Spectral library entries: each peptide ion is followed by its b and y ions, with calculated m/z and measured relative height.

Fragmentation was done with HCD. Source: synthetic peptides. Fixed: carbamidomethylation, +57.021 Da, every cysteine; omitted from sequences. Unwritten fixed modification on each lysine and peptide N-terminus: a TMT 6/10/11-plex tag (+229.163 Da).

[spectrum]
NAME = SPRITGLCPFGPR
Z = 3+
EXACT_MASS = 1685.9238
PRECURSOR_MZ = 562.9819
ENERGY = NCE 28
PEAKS
1004.498(33) "y9"
903.451(33) "y8"
733.345(67) "y6"
708.387(100) "b11++"
679.876(67) "b10++"
573.314(100) "y5"
557.816(100) "b8++"
285.682(67) "b3++"

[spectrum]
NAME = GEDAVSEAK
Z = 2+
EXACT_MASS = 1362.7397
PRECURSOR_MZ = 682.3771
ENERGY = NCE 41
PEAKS
988.478(22) "b8"
917.441(23) "b7"
833.493(36) "y6"
788.399(10) "b6"
762.456(8) "y5"
701.367(34) "b5"
663.387(31) "y4"
602.298(46) "b4"
576.355(8) "y3"
531.261(100) "b3"
447.313(28) "y2"
416.234(21) "b2"
376.276(43) "y1"
287.192(8) "b1"

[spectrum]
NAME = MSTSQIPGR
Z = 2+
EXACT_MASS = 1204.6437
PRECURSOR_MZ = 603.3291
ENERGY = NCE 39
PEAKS
877.465(38) "b6"
845.448(35) "y8"
764.381(100) "b5"
758.416(12) "y7"
657.368(11) "y6"
636.322(26) "b4"
570.336(5) "y5"
549.290(18) "b3"
448.243(14) "b2"
442.277(11) "y4"
361.211(36) "b1"
329.193(69) "y3"
232.140(4) "y2"
175.119(53) "y1"

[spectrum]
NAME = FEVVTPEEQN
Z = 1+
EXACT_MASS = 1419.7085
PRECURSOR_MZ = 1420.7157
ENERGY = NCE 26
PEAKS
1288.662(22) "b9"
1160.604(23) "b8"
1031.561(14) "b7"
816.373(2) "y7"
805.466(100) "b5"
717.305(8) "y6"
704.418(49) "b4"
616.257(14) "y5"
605.350(26) "b3"
506.281(10) "b2"

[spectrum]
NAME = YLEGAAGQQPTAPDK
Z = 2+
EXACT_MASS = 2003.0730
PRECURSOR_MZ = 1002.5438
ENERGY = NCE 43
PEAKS
1147.594(6) "b9"
1019.536(12) "b8"
891.477(13) "b7"
857.493(16) "y6"
834.456(17) "b6"
763.419(38) "b5"
760.440(4) "y5"
692.382(38) "b4"
659.393(16) "y4"
635.360(40) "b3"
588.355(61) "y3"
506.318(36) "b2"
491.303(7) "y2"
393.234(93) "b1"
376.276(100) "y1"

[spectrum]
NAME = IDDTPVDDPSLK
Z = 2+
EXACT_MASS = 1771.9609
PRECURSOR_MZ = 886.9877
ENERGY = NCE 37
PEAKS
1430.721(1) "y11"
1315.694(1) "y10"
1200.667(4) "y9"
1100.531(27) "b8"
1099.620(9) "y8"
1002.567(1) "y7"
985.504(14) "b7"
903.498(4) "y6"
870.477(4) "b6"
788.472(11) "y5"
771.409(2) "b5"
674.356(14) "b4"
673.445(100) "y4"
576.392(5) "y3"
573.308(62) "b3"
489.360(9) "y2"
458.281(23) "b2"
376.276(25) "y1"
343.254(12) "b1"

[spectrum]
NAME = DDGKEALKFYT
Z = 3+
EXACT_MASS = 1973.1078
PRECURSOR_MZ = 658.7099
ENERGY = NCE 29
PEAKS
1100.619(4) "y7"
971.576(12) "y6"
846.500(2) "b9++"
815.466(19) "y10++"
787.455(12) "y4"
772.966(6) "b8++"
757.953(87) "y9++"
729.442(2) "y8++"
594.337(31) "b7++"
537.795(33) "b6++"
502.277(62) "b5++"
460.224(100) "b2"
437.755(15) "b4++"
345.197(35) "b1"
283.129(2) "y2"

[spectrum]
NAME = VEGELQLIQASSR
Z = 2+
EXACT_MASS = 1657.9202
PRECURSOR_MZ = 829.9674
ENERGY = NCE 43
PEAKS
1484.816(4) "b12"
1330.696(12) "y12"
1201.654(19) "y11"
1144.632(2) "y10"
1111.656(6) "b8"
1015.589(15) "y9"
998.572(23) "b7"
902.505(7) "y8"
885.488(71) "b6"
774.447(20) "y7"
757.429(45) "b5"
661.363(14) "y6"
644.345(100) "b4"
601.330(2) "y11++"
548.279(16) "y5"
515.303(18) "b3"
458.281(40) "b2"
420.220(21) "y4"
387.727(2) "y7++"
349.183(14) "y3"
329.239(57) "b1"
262.151(13) "y2"
175.119(56) "y1"

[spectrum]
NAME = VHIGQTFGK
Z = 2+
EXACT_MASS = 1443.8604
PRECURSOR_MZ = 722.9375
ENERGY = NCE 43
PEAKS
1116.636(15) "y8"
979.577(21) "y7"
866.493(63) "y6"
865.509(9) "b6"
809.472(9) "y5"
764.462(12) "b5"
681.413(20) "y4"
636.403(11) "b4"
580.366(27) "y3"
579.382(14) "b3"
466.298(100) "b2"
433.297(41) "y2"
376.276(83) "y1"
329.239(90) "b1"